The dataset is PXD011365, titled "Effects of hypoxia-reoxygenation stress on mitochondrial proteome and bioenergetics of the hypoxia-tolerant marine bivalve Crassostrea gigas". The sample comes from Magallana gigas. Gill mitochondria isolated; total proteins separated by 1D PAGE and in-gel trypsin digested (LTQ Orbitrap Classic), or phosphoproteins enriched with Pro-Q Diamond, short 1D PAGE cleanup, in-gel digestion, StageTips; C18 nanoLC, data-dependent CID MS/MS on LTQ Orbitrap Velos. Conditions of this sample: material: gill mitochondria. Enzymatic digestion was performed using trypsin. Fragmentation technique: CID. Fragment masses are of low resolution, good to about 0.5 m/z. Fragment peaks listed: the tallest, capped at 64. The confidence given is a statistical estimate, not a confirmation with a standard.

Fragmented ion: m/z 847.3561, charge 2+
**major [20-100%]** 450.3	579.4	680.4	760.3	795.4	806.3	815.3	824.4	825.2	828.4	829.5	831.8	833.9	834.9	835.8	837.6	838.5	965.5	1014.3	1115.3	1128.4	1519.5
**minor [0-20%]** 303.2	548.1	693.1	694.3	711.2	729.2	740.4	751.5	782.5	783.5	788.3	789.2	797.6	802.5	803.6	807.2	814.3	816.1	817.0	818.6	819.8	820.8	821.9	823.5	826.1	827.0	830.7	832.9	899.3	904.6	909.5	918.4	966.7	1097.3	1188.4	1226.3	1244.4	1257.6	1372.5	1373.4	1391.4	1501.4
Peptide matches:
1) SSFDEM[+31.9898]IGDTEFQR	90%
Chemical formula: C70H104N18O29S; Monoisotopic mass: 1692.6937 Da; Precursor error: +2.3 ppm; Bonds covered: 10 of 13; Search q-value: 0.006
Peaks accounted for: {"y2": 303.2, "y3": 450.3, "b5-H2O": 548.1, "y4": 579.4, "y5": 680.4, "b6-H2O": 711.2, "b6": 729.2, "y12²⁺": 760.3, "y6": 795.4, "b7-H2O": 824.4, "b8": 899.3, "y8": 965.5, "y8 M+1": 966.7, "b9": 1014.3, "b10-H2O": 1097.3, "b10": 1115.3, "y9": 1128.4, "b11": 1244.4, "y10": 1257.6, "y11": 1372.5, "b12": 1391.4, "y12 or b13": 1519.5}